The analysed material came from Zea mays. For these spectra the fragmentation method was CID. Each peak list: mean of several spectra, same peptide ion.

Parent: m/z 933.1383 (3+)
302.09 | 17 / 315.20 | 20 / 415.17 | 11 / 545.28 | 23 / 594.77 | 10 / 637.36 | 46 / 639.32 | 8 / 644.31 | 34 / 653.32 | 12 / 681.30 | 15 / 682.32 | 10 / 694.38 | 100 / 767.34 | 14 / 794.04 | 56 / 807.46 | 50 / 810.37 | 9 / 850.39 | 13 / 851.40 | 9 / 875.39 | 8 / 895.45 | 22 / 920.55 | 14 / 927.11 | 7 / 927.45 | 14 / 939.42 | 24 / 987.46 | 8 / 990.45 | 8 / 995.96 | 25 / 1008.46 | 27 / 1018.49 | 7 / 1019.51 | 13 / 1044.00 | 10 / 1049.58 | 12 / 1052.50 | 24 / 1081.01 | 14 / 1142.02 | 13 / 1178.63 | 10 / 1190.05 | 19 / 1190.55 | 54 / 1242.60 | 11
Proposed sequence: QEHLN[Deamidated]GAVGTPTVGQEEEIIGPGPAPAK (0.85)
Modified residues: deamidation on N5 | Calculated monoisotopic mass: 2796.3930 Da | Backbone bonds with an ion: 10 of 27
Identified fragments: 315.20 y3, 637.36 y7, 694.38 y8, 807.46 y9, 920.55 y10, 1049.58 y11, 1178.63 y12, 895.45 y18++, 850.39 b8, 1008.46 b10, 653.32 b13++, 810.37 b16++, 939.42 b18++, 995.96 b19++, 1052.50 b20++, 1081.01 b21++, 990.45 b10-H2O, 594.77 b12-H2O++, 644.31 b13-H2O++, 987.46 b19-NH3++, 1044.00 b20-NH3++, 927.11 prec-H2O+++, 927.45 prec-NH3+++, 851.40 b8 isotope